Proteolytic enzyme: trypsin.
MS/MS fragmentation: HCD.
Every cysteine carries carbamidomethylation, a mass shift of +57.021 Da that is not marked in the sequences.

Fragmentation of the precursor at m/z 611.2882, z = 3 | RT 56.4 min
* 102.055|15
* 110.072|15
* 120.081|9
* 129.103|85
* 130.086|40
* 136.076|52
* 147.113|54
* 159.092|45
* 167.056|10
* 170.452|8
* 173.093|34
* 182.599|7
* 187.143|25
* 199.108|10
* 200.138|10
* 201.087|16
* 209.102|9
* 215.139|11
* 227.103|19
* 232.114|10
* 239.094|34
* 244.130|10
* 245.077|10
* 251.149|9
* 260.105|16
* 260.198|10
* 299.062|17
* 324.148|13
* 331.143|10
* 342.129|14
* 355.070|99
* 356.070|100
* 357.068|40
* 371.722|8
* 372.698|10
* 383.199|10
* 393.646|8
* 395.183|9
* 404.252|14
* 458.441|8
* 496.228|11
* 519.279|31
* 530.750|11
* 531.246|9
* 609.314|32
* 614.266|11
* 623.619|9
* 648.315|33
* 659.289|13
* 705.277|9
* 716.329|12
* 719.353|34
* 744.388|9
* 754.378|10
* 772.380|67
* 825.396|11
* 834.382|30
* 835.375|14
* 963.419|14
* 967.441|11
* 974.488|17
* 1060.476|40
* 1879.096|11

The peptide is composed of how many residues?
Number of residues: 15.

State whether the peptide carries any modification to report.
Yes, namely deamidation on N12.

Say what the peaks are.
y1 +K at 147.11 | y3 +KE at 404.25 | y4 +N[Deamidated] at 519.28 | y5 +E at 648.32 | y6 +A at 719.35 | y7 +D at 834.38 | y8 +E at 963.42 | y9 +P at 1060.48 | y9(2+) at 530.75 | y12(2+) +HAY at 716.33 | b2 +LT at 215.14 | b5 +WHA at 609.31 | b6 +Y at 772.38 | y1-H2O at 129.10 | y1-NH3 at 130.09 | b6-H2O at 754.38 | a2 at 187.14 | a6 at 744.39 | internal-AE-CO at 173.09 | internal-PE-CO at 199.11 | internal-AE at 201.09 | internal-HA at 209.10 | internal-PE at 227.10 | internal-N[Deamidated]K at 244.13 | internal-ED at 245.08 | internal-WH at 324.15 | internal-PED at 342.13 | internal-WHA at 395.18 | internal-TWHA at 496.23 | E immonium at 102.06 | H immonium at 110.07 | Y immonium at 136.08 | W immonium at 159.09

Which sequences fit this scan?
LTWHAYPEDAEN[Deamidated]KEK
Est. probability: 99%

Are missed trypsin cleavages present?
The missed-cleavage count is 1, with no cut after K13.